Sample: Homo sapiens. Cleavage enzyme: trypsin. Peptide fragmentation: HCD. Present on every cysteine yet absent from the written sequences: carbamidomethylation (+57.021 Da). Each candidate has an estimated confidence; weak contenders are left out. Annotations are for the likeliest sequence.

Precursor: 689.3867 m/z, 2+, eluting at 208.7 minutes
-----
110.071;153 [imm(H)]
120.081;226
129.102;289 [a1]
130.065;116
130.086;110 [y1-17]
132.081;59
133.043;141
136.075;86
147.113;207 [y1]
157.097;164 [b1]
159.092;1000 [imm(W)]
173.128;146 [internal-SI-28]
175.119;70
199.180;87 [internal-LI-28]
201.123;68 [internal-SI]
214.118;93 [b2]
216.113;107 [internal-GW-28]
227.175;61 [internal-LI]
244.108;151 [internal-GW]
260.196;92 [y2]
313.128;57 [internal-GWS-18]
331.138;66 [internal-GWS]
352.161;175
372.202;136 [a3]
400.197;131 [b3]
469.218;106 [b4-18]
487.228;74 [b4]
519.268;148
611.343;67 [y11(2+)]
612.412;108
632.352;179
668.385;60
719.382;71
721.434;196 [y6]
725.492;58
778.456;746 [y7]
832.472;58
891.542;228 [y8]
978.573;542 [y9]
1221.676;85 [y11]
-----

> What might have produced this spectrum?
[Carbamyl]-LGWSIGPNHLIK, 99%

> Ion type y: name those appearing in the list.
y1, y2, y6, y7, y8, y9 and y11.

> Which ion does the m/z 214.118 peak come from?
m/z: 214.118 | Ion: b2 | Description: the first 2 residues (LG), charge 1+

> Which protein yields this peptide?
Kynurenine--oxoglutarate transaminase 3 (KYAT3, Q6YP21), residues 289 to 300.